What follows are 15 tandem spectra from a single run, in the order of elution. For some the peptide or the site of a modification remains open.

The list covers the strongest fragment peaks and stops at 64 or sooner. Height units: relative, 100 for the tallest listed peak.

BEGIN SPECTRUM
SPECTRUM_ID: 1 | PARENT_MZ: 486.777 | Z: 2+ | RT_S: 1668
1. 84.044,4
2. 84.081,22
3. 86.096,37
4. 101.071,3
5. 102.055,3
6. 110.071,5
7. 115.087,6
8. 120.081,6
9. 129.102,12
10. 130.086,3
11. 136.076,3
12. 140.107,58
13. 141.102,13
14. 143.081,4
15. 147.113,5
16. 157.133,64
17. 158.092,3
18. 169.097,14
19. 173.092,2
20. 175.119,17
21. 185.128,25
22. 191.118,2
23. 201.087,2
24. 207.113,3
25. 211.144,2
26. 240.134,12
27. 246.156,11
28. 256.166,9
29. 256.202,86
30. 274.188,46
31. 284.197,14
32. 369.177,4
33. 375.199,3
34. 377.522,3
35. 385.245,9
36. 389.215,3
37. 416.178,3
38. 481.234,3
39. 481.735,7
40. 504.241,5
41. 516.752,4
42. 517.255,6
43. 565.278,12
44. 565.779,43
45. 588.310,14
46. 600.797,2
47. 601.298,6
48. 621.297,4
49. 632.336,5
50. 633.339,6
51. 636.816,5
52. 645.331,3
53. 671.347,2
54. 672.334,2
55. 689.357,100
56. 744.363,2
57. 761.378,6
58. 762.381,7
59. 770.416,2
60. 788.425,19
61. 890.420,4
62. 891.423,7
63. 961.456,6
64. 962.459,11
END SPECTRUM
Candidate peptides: {"K[Propionyl]VTAQDVR": "85%"}
Modified residues: propionylation on K1
Elemental formula: C41H73N13O14
Calculated monoisotopic mass: 971.5400 Da
Species: Homo sapiens
Fragment ions: 84.044 (immonium Q-NH3) | 101.071 (immonium Q) | 157.133 (a1) | 158.092 (y1-NH3) | 173.092 (internal TA) | 175.119 (y1) | 256.202 (a2) | 274.188 (y2) | 284.197 (b2) | 385.245 (b3) | 389.215 (y3) | 416.178 (internal TAQD) | 588.310 (y5) | 671.347 (y6-H2O) | 672.334 (y6-NH3) | 689.357 (y6) | 770.416 (y7-H2O) | 788.425 (y7)

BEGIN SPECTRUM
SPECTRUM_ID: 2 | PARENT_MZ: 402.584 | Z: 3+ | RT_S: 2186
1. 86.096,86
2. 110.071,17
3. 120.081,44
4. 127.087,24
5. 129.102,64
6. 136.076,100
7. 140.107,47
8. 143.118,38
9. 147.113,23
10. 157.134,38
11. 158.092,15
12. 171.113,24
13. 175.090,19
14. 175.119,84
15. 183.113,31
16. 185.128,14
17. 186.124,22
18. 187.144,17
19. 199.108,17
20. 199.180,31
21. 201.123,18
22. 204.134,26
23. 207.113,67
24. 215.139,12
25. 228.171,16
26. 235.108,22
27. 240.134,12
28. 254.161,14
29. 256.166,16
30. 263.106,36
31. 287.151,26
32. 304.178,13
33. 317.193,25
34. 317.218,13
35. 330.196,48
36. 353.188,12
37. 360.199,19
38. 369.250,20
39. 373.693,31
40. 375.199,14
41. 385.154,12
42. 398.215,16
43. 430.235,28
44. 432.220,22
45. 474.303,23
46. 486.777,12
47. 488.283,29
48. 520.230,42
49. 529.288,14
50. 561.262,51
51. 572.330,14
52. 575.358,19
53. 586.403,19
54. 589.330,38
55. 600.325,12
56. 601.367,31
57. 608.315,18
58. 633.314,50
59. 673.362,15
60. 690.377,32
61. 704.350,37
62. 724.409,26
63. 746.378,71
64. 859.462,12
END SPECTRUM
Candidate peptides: no confident match

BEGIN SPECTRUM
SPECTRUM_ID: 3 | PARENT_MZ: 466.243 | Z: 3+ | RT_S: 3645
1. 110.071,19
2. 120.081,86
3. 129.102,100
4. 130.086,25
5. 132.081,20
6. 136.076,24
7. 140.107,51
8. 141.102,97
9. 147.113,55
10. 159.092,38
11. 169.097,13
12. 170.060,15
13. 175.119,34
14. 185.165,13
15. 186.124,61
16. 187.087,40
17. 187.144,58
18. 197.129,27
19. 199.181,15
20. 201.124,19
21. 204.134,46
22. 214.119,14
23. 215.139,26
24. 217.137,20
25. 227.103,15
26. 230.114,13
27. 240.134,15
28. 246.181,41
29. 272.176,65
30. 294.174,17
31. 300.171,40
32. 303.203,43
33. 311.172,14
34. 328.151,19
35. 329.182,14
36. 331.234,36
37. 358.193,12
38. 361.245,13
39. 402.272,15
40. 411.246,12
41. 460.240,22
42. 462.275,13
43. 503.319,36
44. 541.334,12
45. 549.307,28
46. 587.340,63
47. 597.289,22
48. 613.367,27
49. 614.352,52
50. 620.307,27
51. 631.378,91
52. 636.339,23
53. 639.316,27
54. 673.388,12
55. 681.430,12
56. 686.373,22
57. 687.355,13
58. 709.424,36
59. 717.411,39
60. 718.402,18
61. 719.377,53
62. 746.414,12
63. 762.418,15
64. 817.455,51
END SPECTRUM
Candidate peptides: {"QLEKDFSSMK[Propionyl]K": "75%"}
Fragment ions: 120.081 (immonium F) | 129.102 (y1-H2O) | 130.086 (y1-NH3) | 147.113 (y1) | 331.234 (y2) | 460.240 (prec-H2O 3+) | 462.275 (y3) | 549.307 (y4) | 597.289 (b5-NH3) | 636.339 (y5)

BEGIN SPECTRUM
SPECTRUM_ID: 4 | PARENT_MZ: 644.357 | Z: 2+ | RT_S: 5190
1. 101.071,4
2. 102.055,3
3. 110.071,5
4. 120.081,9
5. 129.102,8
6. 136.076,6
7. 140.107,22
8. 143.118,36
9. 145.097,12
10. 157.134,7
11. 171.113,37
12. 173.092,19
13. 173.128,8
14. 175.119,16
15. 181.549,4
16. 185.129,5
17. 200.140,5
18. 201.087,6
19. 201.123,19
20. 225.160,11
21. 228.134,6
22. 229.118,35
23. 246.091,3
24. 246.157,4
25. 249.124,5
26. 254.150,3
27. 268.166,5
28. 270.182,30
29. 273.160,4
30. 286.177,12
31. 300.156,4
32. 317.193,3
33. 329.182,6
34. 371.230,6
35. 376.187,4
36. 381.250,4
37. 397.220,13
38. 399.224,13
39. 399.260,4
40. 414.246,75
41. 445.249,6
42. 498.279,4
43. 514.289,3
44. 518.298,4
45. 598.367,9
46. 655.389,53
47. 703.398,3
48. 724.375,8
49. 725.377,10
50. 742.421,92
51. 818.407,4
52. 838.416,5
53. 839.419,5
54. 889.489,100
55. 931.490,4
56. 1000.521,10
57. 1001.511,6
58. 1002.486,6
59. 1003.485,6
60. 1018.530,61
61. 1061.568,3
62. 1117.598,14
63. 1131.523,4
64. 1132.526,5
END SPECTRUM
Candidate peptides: {"GIVEFSGK[Propionyl]PAAR": "90%"}
Modified residues: propionylation on K8
Elemental formula: C58H94N16O17
Calculated monoisotopic mass: 1286.6983 Da
Species: Homo sapiens
Fragment ions: 102.055 (immonium E) | 120.081 (immonium F) | 143.118 (a2) | 171.113 (b2) | 175.119 (y1) | 201.123 (internal VE-CO) | 229.118 (internal VE) | 246.157 (y2) | 270.182 (b3) | 317.193 (y3) | 329.182 (internal SGK[Propionyl]) | 371.230 (a4) | 376.187 (internal VEF) | 397.220 (y4-NH3) | 399.224 (b4) | 414.246 (y4) | 445.249 (y8 2+) | 598.367 (y5) | 655.389 (y6) | 742.421 (y7) | 889.489 (y8) | 1000.521 (y9-H2O) | 1001.511 (y9-NH3) | 1018.530 (y9) | 1117.598 (y10)

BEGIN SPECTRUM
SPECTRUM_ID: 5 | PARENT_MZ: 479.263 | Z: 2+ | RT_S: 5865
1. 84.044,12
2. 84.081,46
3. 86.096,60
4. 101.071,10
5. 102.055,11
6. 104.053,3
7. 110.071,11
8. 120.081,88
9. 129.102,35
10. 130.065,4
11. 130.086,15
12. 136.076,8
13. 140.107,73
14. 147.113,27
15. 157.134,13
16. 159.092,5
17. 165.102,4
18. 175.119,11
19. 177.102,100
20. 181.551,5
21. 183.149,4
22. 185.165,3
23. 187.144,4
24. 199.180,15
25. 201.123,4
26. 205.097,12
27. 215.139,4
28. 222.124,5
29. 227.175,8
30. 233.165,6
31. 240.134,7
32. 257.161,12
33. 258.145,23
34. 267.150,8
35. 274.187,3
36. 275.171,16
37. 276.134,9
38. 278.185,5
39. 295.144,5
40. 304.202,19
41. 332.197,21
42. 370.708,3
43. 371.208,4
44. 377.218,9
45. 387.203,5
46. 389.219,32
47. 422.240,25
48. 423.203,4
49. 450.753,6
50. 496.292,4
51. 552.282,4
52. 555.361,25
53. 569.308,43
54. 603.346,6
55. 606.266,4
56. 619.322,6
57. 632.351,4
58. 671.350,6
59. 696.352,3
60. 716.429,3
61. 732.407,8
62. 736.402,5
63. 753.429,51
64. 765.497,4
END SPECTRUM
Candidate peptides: {"GFK[Propionyl]FFQK": "90%"}
Modified residues: propionylation on K3
Elemental formula: C49H68N10O10
Calculated monoisotopic mass: 956.5120 Da
Species: Homo sapiens
Fragment ions: 84.044 (immonium Q-NH3) | 84.081 (immonium K-NH3) | 101.071 (immonium Q) | 120.081 (immonium F) | 129.102 (y1-H2O) | 130.086 (y1-NH3) | 147.113 (y1) | 177.102 (a2) | 205.097 (b2) | 257.161 (y2-H2O) | 258.145 (y2-NH3) | 267.150 (internal FF-CO) | 275.171 (y2) | 276.134 (internal FQ) | 295.144 (internal FF) | 304.202 (internal FK[Propionyl]-CO) | 332.197 (internal FK[Propionyl]) | 371.208 (b3-H2O) | 377.218 (y5 2+) | 389.219 (b3) | 422.240 (y3) | 423.203 (internal FFQ) | 450.753 (y6 2+) | 552.282 (y4-NH3) | 569.308 (y4) | 736.402 (y5-NH3) | 753.429 (y5)

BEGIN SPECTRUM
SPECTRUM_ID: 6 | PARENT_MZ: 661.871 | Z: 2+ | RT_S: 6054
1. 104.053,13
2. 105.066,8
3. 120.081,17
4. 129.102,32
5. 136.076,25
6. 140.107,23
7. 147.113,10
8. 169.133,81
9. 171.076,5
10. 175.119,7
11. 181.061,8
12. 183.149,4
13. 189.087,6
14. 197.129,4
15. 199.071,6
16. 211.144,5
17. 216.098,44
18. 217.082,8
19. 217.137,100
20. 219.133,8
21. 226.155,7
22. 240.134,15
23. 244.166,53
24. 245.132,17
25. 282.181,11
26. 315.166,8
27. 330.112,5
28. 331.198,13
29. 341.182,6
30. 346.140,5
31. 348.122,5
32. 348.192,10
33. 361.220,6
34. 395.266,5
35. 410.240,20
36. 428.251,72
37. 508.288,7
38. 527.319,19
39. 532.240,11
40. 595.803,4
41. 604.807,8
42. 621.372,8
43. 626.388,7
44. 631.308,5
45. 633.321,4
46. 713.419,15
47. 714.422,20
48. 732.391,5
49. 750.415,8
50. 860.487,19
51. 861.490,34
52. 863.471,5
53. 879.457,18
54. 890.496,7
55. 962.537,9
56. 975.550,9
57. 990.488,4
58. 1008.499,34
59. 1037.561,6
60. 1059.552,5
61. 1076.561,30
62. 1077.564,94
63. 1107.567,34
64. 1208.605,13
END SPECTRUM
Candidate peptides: {"YK[Propionyl]QDVYLLPK": "40%"}
Fragment ions: 129.102 (y1-H2O) | 136.076 (immonium Y) | 147.113 (y1) | 226.155 (y2-H2O) | 244.166 (y2) | 348.192 (b2) | 975.550 (y8)

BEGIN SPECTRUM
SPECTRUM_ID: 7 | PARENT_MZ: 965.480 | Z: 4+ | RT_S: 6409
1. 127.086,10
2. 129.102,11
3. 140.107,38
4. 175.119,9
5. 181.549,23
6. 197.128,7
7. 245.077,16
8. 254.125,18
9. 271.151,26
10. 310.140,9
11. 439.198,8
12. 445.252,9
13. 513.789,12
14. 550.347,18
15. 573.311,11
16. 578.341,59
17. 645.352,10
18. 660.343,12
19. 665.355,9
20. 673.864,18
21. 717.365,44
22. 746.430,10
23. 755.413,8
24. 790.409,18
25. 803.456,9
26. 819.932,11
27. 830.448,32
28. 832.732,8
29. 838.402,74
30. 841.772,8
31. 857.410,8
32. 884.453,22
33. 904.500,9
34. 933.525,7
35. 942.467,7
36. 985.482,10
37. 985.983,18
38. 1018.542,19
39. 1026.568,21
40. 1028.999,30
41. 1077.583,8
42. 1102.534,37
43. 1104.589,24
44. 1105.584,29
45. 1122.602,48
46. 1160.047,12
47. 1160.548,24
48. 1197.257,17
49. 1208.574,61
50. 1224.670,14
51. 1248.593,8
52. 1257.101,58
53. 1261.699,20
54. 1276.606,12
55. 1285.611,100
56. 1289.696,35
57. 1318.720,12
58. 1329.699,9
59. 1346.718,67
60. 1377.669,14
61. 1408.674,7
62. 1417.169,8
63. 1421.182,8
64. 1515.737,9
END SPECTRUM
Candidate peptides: {"NRPPLPAGTNSK[Propionyl]GPPDFSSDEEREPTPVLGSGAAAAGR": "90%"}
Modified residues: propionylation on K12
Elemental formula: C164H260N50O58
Calculated monoisotopic mass: 3857.8933 Da
Species: Homo sapiens
Fragment ions: 175.119 (y1) | 197.128 (internal PV) | 245.077 (internal DE) | 254.125 (b2-NH3) | 271.151 (b2) | 310.140 (internal PPD) | 445.252 (y5) | 513.789 (y12 2+) | 550.347 (a5) | 573.311 (y7) | 578.341 (b5) | 645.352 (b12 2+) | 660.343 (y8) | 665.355 (b13-NH3 2+) | 673.864 (b13 2+) | 717.365 (y9) | 746.430 (b7) | 755.413 (y16 2+) | 803.456 (b8) | 819.932 (y17 2+) | 830.448 (y10) | 838.402 (y25 3+) | 857.410 (y26 3+) | 884.453 (y18 2+) | 904.500 (b9) | 985.482 (y20 2+) | 985.983 (y20 2+ M+1) | 1018.542 (b10) | 1026.568 (y12) | 1028.999 (y21 2+) | 1077.583 (a11) | 1102.534 (y22 2+) | 1105.584 (b11) | 1160.047 (y23 2+) | 1160.548 (y23 2+ M+1) | 1208.574 (y24 2+) | 1224.670 (y14) | 1248.593 (y25-NH3 2+) | 1257.101 (y25 2+) | 1261.699 (a12) | 1276.606 (y26-H2O 2+) | 1285.611 (y26 2+) | 1289.696 (b12) | 1318.720 (a13) | 1329.699 (b13-NH3) | 1346.718 (b13) | 1377.669 (y27 2+) | 1417.169 (b26 2+) | 1421.182 (y28 2+)

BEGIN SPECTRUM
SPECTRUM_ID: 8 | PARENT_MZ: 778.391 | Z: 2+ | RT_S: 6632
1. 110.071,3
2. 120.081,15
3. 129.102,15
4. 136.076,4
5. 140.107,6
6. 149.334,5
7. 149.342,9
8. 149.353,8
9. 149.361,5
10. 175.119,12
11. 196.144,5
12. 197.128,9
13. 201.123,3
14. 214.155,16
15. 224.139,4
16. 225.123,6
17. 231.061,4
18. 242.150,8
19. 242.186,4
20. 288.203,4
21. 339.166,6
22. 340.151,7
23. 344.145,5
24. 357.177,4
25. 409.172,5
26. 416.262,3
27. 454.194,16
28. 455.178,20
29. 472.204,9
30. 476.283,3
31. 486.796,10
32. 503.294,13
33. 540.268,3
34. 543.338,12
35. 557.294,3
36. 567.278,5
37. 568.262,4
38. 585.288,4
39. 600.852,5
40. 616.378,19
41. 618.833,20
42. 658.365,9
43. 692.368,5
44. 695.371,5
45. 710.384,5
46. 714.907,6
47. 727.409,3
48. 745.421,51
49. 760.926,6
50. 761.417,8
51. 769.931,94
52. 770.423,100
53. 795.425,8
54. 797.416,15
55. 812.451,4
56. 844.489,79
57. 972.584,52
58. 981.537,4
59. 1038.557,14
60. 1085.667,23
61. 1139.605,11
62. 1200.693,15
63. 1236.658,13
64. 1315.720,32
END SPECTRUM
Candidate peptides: {"GDFPTGK[Propionyl]SSFSITR": "40%"}
Fragment ions: 120.081 (immonium F) | 175.119 (y1) | 476.283 (y4) | 618.833 (y11 2+) | 692.368 (y12 2+) | 710.384 (y6) | 797.416 (y7) | 981.537 (y8) | 1038.557 (y9) | 1139.605 (y10) | 1236.658 (y11)

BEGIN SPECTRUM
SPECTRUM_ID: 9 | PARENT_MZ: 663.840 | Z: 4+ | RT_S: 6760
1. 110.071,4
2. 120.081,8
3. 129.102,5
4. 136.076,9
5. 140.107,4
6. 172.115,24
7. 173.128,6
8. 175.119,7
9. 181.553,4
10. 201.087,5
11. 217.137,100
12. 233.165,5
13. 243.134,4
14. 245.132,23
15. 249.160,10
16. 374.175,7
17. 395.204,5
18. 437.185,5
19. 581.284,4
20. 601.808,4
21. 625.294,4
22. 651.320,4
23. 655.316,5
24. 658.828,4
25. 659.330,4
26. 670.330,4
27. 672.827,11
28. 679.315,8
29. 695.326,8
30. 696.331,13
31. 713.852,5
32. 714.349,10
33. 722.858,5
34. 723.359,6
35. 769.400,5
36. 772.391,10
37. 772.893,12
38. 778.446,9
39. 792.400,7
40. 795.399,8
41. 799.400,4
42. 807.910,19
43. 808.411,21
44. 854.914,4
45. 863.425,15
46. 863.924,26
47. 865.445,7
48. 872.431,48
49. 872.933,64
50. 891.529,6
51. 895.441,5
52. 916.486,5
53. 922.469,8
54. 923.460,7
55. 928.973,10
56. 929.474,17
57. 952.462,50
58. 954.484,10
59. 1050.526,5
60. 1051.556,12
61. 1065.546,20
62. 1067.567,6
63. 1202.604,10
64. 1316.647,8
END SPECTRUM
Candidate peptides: {"YK[Propionyl]GQHVPGSPFQFTVGPLGEGGAHK at M+1": "40%"}
Fragment ions: 110.071 (immonium H) | 120.081 (immonium F) | 129.102 (y1-H2O) | 136.076 (immonium Y) | 395.204 (y4-NH3) | 655.316 (y7) | 659.330 (prec-NH3 4+) | 670.330 (b5) | 769.400 (b6) | 772.893 (y15 2+) | 865.445 (y9) | 922.469 (y10) | 923.460 (b8)

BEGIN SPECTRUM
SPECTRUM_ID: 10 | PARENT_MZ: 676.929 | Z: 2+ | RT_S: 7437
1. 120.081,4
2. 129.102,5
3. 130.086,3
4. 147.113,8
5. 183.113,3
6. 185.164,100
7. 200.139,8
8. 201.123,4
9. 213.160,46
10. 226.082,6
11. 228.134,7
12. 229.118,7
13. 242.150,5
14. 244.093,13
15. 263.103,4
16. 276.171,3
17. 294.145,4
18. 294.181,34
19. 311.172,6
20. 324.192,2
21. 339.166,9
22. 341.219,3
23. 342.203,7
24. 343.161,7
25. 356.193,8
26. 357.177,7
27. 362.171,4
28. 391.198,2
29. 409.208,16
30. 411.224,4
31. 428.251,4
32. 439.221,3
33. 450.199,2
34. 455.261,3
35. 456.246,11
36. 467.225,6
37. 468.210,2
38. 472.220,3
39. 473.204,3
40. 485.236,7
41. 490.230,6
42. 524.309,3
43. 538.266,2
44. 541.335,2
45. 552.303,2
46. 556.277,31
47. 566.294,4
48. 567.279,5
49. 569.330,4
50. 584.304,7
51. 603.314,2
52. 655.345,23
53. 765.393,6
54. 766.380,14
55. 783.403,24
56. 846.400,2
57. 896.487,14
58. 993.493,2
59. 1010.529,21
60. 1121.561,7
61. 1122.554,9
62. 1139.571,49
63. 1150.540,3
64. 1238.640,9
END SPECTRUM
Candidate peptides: no reliable match

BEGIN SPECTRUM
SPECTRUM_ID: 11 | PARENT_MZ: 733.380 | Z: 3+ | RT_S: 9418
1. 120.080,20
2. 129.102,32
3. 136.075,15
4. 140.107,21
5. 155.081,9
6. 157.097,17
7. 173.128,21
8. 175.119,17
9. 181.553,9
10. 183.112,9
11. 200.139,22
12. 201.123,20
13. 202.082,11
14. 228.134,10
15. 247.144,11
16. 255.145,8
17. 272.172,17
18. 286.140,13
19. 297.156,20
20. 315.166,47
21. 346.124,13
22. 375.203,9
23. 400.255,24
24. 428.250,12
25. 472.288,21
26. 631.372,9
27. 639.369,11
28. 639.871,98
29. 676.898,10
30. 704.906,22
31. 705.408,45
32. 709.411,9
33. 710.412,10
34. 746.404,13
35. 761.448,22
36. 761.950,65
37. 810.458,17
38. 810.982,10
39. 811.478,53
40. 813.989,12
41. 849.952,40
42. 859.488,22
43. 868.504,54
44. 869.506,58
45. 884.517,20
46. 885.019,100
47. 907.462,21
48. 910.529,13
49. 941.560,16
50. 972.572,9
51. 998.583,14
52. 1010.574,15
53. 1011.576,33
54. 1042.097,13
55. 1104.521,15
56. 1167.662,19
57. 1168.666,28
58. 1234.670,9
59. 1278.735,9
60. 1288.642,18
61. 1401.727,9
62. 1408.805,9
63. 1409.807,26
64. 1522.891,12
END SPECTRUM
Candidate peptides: {"GVEVDPSLIK[Propionyl]DTWHQVYR": "40%"}
Fragment ions: 129.102 (a2) | 136.075 (immonium Y) | 157.097 (b2) | 175.119 (y1) | 286.140 (b3) | 849.952 (y13 2+) | 907.462 (y14 2+) | 1104.521 (y8) | 1288.642 (y9) | 1401.727 (y10)

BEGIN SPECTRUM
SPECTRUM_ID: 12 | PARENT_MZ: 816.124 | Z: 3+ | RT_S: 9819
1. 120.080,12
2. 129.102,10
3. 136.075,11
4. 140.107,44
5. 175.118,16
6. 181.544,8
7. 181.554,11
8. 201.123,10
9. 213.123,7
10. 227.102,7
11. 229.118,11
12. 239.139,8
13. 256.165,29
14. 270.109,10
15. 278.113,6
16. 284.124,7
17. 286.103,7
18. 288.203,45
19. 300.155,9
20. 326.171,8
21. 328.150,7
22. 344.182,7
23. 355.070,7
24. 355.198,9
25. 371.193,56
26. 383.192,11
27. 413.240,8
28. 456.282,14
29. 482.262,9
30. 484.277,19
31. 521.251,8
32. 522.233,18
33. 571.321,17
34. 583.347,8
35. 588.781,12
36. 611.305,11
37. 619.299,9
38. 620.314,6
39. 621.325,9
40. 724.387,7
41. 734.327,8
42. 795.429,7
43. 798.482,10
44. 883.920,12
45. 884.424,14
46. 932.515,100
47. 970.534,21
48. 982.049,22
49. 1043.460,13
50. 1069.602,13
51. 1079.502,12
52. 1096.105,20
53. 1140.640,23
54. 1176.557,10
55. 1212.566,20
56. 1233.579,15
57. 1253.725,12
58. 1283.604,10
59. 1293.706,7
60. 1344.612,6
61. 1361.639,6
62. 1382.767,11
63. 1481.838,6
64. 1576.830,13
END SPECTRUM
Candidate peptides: {"AK[Propionyl]DIVPGDIVEIAVGDKVPADIR": "90%"}
Modified residues: propionylation on K2
Elemental formula: C109H184N28O35
Calculated monoisotopic mass: 2445.3479 Da
Species: Homo sapiens
Fragment ions: 175.118 (y1) | 201.123 (internal DI-CO) | 229.118 (internal DI) | 239.139 (b2-NH3) | 256.165 (b2) | 270.109 (internal PGD) | 284.124 (internal PAD) | 288.203 (y2) | 300.155 (internal K[Propionyl]D) | 371.193 (b3) | 383.192 (internal PGDI) | 413.240 (internal K[Propionyl]DI) | 456.282 (a4) | 482.262 (internal PGDIV) | 484.277 (b4) | 571.321 (y5) | 583.347 (b5) | 611.305 (internal PGDIVE) | 798.482 (y7) | 932.515 (y18 2+) | 970.534 (y9) | 982.049 (y19 2+) | 1069.602 (y10) | 1096.105 (y21 2+) | 1140.640 (y11) | 1253.725 (y12) | 1382.767 (y13) | 1481.838 (y14)

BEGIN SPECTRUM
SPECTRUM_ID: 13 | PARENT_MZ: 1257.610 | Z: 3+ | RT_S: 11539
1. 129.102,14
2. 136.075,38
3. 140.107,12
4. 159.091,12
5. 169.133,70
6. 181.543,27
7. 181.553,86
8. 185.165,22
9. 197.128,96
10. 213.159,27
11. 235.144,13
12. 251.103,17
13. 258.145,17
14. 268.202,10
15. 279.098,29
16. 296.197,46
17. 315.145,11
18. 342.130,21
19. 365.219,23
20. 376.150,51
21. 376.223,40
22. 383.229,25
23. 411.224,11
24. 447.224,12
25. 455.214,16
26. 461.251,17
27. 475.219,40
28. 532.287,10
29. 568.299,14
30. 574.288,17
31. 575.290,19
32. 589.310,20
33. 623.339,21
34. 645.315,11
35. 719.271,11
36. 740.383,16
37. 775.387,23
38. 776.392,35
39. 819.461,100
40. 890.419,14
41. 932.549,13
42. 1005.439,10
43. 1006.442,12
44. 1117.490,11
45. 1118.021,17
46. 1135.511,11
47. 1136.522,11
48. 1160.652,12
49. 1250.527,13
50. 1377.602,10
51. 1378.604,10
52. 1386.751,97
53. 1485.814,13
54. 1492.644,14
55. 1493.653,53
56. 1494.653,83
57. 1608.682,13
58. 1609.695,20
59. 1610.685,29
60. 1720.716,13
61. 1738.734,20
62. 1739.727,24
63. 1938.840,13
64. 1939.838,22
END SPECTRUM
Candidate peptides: {"LVYVC[Carbamidomethyl]DPVLGDKWDGEGSMYVPEDLLPVYK[Propionyl]EK at M+1": "40%"}
Fragment ions: 129.102 (y1-H2O) | 136.075 (immonium Y) | 159.091 (immonium W) | 185.165 (a2) | 213.159 (b2) | 258.145 (y2-H2O) | 342.130 (internal PED) | 376.223 (b3) | 455.214 (internal PEDL) | 568.299 (internal PEDLL) | 623.339 (y4) | 819.461 (y6) | 932.549 (y7) | 1160.652 (y9) | 1386.751 (y11) | 1485.814 (y12)

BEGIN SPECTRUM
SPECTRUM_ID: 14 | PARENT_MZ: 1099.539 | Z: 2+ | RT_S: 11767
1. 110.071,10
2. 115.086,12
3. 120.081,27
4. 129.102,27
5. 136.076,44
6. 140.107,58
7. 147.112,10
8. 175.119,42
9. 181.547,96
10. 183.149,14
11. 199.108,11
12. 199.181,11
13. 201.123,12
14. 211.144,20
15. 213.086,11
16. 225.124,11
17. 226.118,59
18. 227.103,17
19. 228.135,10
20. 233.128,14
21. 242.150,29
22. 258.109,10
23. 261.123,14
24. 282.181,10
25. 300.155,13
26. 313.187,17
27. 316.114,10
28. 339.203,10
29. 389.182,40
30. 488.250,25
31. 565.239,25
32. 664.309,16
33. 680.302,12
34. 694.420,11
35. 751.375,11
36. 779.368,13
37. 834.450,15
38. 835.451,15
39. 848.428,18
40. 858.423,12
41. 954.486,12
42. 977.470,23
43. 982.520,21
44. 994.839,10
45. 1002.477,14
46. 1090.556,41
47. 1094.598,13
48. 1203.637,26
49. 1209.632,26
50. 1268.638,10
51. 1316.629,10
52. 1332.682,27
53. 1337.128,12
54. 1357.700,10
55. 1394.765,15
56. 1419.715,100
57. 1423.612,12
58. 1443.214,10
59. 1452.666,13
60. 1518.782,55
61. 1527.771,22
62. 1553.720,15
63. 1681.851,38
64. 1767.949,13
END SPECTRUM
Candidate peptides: {"AGYPQYVSEILEK[Propionyl]VTC[Carbamidomethyl]ER": "90%"}
Modified residues: propionylation on K13 and carbamidomethylation on C16
Elemental formula: C97H152N24O32S
Calculated monoisotopic mass: 2197.0725 Da
Species: Homo sapiens
Fragment ions: 136.076 (immonium Y) | 175.119 (y1) | 389.182 (b4) | 488.250 (internal PQYV) | 565.239 (y4) | 664.309 (y5) | 680.302 (b6) | 751.375 (y12-NH3 2+) | 779.368 (b7) | 848.428 (y6) | 977.470 (y7) | 1090.556 (y8) | 1203.637 (y9) | 1332.682 (y10) | 1419.715 (y11) | 1518.782 (y12) | 1681.851 (y13)

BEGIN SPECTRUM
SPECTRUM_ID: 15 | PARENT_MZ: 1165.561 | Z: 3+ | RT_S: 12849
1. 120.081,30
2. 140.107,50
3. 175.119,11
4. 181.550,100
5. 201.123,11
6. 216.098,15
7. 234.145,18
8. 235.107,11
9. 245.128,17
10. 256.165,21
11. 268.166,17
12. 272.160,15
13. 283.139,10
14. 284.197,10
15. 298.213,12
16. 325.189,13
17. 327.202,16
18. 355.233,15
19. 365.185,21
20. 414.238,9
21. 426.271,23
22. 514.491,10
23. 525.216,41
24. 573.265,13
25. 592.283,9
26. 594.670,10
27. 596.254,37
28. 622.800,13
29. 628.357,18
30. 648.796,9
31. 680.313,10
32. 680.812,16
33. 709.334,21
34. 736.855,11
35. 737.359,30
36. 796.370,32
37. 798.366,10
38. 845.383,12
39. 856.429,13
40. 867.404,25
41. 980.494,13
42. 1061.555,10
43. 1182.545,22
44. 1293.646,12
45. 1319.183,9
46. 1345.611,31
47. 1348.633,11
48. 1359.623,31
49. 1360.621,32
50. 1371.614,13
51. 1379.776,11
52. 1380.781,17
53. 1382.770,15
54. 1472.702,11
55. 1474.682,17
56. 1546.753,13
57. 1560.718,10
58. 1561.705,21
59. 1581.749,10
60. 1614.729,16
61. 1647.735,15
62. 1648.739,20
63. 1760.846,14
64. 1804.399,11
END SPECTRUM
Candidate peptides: {"LALDC[Carbamidomethyl]SGQQTAVDLFLLSSQYSDLASLAC[Carbamidomethyl]MSK at M+2": "99%"}
Modified residues: carbamidomethylation on C5 and carbamidomethylation on C29
Elemental formula: C149H242N38O52S3
Calculated monoisotopic mass: 3491.6622 Da
Species: Homo sapiens
Fragment ions: 120.081 (immonium F) | 234.145 (y2) | 272.160 (internal TAV) | 298.213 (b3) | 365.185 (y3) | 525.216 (y4) | 573.265 (b5) | 596.254 (y5) | 709.334 (y6) | 796.370 (y7) | 845.383 (b8) | 867.404 (y8) | 980.494 (y9) | 1182.545 (y11) | 1345.611 (y12) | 1359.623 (b13) | 1360.621 (b13 M+1) | 1472.702 (b14) | 1560.718 (y14) | 1647.735 (y15) | 1648.739 (y15 M+1)

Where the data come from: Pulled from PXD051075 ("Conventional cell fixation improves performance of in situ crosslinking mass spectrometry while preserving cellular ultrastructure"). Species in the dataset: Escherichia coli and Homo sapiens. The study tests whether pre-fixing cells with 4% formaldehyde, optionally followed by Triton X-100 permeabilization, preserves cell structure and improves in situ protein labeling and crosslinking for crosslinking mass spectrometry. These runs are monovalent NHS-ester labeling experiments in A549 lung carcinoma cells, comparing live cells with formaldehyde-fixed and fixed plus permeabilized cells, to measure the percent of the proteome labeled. Live, formaldehyde-fixed or fixed+permeabilized A549 cells labeled with 1 mM NHS ester for 30 min, Tris-quenched, formaldehyde reversed by boiling, SP3 cleanup, trypsin digest, C18 ZipTip; nanoLC C18 50 cm, Orbitrap Eclipse DDA stepped HCD. The sample: strain: A549; material: cells; treatment: no fixation; dose: 1 mM labeling reagent; time: 30 min labeling; medium: Ham's F-12K with 10% FBS. The digestion used trypsin. Instrument used: Orbitrap Eclipse. Fragmentation used: HCD.